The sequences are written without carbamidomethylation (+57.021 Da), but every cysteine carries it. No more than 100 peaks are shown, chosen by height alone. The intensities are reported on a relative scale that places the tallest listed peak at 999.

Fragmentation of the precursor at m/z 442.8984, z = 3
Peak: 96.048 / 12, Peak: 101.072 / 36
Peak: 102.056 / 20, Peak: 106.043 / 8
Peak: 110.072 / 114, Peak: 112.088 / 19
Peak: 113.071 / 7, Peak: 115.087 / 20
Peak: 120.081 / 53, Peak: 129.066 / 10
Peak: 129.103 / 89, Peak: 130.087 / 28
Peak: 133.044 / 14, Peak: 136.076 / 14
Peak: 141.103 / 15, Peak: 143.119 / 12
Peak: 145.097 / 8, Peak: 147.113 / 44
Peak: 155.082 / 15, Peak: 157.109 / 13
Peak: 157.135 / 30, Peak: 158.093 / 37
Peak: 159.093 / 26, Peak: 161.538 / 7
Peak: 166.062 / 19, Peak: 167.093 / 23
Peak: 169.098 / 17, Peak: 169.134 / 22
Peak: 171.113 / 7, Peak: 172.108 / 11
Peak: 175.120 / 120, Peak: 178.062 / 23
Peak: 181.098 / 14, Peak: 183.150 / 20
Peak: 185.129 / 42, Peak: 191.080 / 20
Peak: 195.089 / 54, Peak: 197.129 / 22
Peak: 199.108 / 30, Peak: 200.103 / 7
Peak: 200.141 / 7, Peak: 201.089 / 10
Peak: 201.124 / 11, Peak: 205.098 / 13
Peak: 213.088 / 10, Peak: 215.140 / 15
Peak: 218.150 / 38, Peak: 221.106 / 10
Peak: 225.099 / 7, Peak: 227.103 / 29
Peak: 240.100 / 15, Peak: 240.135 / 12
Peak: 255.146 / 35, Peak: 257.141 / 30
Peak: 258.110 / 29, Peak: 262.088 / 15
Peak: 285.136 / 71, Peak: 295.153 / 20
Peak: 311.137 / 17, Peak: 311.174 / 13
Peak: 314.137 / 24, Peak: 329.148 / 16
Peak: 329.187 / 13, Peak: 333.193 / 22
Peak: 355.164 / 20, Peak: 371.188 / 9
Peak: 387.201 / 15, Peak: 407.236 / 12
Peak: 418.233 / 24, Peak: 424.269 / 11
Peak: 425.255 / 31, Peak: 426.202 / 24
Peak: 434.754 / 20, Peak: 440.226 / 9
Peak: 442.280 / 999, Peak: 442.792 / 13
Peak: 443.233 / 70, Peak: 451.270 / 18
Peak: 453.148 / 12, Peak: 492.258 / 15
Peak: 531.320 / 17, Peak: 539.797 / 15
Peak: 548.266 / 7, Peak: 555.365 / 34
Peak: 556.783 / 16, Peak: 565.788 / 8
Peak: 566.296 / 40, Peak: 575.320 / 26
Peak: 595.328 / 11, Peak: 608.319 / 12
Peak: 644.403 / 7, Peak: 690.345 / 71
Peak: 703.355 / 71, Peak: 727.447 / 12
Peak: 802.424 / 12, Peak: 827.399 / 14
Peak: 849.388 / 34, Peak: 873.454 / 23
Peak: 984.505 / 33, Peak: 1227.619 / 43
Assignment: VPEQAVHDYLR - near certain, 99%
Elemental formula: C59H91N17O18 | Explained intensity: 22% | Residues whose order the peaks leave open: E3-Q4, Y9-L10
Peak labels: 175.12 y1 | 451.27 y3 | 566.30 y4 | 703.36 y5 | 802.42 y6 | 873.45 y7 | 565.79 y9^2+ | 1227.62 y10 | 197.13 b2 | 157.11 y1-H2O | 158.09 y1-NH3 | 492.26 y8-H2O^2+ | 556.78 y9-H2O^2+ | 169.13 a2 | 311.14 EQA-H2O internal | 329.15 EQA internal | 355.16 PEQ internal | 426.20 PEQA internal | 101.07 imm Q | 102.06 imm E | 110.07 imm H | 112.09 imm R-NH3 | 136.08 imm Y

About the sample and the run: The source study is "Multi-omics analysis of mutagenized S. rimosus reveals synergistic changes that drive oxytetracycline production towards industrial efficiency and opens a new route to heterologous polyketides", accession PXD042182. Organism: Streptomyces rimosus subsp. rimosus. Recorded for this sample: material: cells. The peptides come from proteins digested with trypsin. Measured on Q Exactive HF. Charge deconvolution was applied to those fragments whose charge was readable.